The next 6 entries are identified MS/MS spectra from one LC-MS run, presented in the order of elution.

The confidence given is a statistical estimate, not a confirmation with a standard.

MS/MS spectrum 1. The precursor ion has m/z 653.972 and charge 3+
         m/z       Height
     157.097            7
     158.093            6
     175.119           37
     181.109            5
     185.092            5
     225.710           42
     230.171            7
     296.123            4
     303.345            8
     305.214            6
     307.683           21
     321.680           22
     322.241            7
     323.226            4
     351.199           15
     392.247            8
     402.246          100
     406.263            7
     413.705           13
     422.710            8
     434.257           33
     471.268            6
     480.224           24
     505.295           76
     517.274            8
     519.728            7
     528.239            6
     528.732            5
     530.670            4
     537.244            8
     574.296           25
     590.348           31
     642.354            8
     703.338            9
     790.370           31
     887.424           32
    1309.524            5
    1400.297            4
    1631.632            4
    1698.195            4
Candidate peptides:
* (tmtpro)-EAHSDDNPSEGDGAVR	0.99
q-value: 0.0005
Order taken from the database: S4-D5, G13-V15
Peak labels: 157.097 internal-PS-28, 158.093 y1-17, 175.119 y1, 185.092 internal-PS, 305.214 tag ion, 321.680 b3(2+), 402.246 y4, 406.263 a1, 413.705 b5-18(2+), 422.710 b5(2+), 434.257 b1, 480.224 b6(2+), 505.295 b2, 517.274 y5, 528.239 b7-18(2+), 528.732 b7-17(2+), 537.244 b7(2+), 574.296 y6, 642.354 b3, 703.338 y7, 790.370 y8, 887.424 y9

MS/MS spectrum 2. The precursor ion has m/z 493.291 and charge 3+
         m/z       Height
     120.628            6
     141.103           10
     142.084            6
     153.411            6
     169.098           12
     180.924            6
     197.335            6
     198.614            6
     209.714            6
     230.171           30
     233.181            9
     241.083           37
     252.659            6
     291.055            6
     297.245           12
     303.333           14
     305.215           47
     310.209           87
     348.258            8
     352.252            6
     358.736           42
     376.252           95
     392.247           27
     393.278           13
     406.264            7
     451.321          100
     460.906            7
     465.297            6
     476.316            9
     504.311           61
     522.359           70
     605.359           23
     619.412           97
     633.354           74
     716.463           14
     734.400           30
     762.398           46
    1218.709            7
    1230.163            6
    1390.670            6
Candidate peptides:
* (tmtpro)-AQEEPPAK(tmtpro)	0.99
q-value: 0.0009
Order taken from the database: none
Peak labels: 141.103 internal-PA-28, 169.098 internal-PA, 305.215 tag ion, 310.209 y3(2+), 348.258 a1, 358.736 y4(2+), 376.252 b1, 451.321 y1, 476.316 a2, 504.311 b2, 522.359 y2, 605.359 a3, 619.412 y3, 633.354 b3, 716.463 y4, 734.400 a4, 762.398 b4

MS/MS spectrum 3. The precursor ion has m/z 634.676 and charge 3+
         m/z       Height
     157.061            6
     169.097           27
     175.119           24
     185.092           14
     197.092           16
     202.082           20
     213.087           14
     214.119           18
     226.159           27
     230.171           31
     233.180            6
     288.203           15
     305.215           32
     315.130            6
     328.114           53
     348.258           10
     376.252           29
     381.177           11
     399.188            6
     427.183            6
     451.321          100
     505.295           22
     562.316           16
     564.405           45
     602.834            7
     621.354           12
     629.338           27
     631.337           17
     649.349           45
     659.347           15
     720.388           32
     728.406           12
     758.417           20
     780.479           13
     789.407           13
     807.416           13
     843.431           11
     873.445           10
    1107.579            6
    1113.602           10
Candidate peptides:
* (tmtpro)-AEGSASNSNSELK(tmtpro)	0.99
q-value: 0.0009
Order taken from the database: N7-N9, S10-E11
Peak labels: 202.082 internal-SN, 305.215 tag ion, 348.258 a1, 376.252 b1, 451.321 y1, 505.295 b2, 562.316 b3, 564.405 y2, 621.354 a4, 631.337 b4-18, 649.349 b4, 720.388 b5, 780.479 y4, 789.407 b6-18, 807.416 b6

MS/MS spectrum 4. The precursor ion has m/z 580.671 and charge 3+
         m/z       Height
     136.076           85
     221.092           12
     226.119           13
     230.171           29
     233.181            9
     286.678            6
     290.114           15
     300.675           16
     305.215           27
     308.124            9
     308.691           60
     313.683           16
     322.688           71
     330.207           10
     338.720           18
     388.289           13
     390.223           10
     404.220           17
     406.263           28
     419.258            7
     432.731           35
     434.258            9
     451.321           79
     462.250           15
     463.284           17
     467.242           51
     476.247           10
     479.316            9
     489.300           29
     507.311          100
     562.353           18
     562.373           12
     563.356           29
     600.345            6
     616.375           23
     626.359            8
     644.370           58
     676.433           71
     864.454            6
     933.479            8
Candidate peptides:
* (tmtpro)-TTHYGSLPQK(tmtpro)	0.99
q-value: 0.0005
Order taken from the database: P8-Q9
Peak labels: 136.076 immonium Y, 221.092 internal-YG, 226.119 internal-PQ, 290.114 internal-YGS-18, 305.215 tag ion, 308.124 internal-YGS, 313.683 b3-18(2+), 322.688 b3(2+), 330.207 y3-17(2+), 338.720 y3(2+), 404.220 b4(2+), 406.263 b1, 432.731 b5(2+), 451.321 y1, 467.242 b6-18(2+), 476.247 b6(2+), 479.316 a2, 489.300 b2-18, 507.311 b2, 562.353 y2-17, 616.375 a3, 626.359 b3-18, 644.370 b3, 676.433 y3, 864.454 b5, 933.479 b6-18

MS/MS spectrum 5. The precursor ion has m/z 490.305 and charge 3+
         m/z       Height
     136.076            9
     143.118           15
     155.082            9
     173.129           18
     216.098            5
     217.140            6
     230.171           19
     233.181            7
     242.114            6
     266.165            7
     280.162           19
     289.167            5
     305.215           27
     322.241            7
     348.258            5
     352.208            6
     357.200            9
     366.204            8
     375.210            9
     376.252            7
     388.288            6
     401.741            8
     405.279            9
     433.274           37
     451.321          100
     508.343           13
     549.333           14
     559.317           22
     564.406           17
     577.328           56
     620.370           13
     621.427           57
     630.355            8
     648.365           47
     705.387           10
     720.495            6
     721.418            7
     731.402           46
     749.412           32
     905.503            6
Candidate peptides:
* (tmtpro)-QGSATVGLK(tmtpro)	0.99
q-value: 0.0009
Order taken from the database: G2-S3
Peak labels: 216.098 internal-GSA, 305.215 tag ion, 405.279 a1, 433.274 b1, 451.321 y1, 549.333 a3, 559.317 b3-18, 564.406 y2, 577.328 b3, 620.370 a4, 621.427 y3, 630.355 b4-18, 648.365 b4, 720.495 y4, 721.418 a5, 731.402 b5-18, 749.412 b5, 905.503 b7

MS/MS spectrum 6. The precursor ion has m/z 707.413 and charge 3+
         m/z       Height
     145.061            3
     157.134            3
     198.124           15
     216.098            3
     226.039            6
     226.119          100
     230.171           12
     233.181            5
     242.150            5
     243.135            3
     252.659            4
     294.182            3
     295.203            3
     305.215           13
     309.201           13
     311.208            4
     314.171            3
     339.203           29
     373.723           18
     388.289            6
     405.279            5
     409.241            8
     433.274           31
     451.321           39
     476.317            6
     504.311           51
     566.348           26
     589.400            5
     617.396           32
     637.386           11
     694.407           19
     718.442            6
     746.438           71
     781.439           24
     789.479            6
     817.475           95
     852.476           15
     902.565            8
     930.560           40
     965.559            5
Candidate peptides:
* (tmtpro)-QALEALPQLASGADK(tmtpro)	0.99
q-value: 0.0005
Order taken from the database: P7-Q8
Peak labels: 145.061 internal-SG, 198.124 internal-PQ-28, 216.098 internal-ASG, 226.119 internal-PQ, 242.150 internal-QL, 243.135 internal-LE, 305.215 tag ion, 314.171 internal-ALE, 339.203 internal-LPQ, 405.279 a1, 433.274 b1, 451.321 y1, 476.317 a2, 504.311 b2, 566.348 y2, 589.400 a3, 617.396 b3, 637.386 y3, 694.407 y4, 718.442 a4, 746.438 b4, 781.439 y5, 789.479 a5, 817.475 b5, 852.476 y6, 902.565 a6, 930.560 b6, 965.559 y7

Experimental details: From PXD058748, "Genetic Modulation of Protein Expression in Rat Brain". Species: Rattus norvegicus. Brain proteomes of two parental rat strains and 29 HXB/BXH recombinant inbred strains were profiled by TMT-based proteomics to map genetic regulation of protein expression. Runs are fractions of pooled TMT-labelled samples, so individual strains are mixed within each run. Sample details: material: whole brain. Proteins were cut into peptides with trypsin. The peptide ions were fragmented by HCD; the mass spectrometer was Orbitrap Fusion.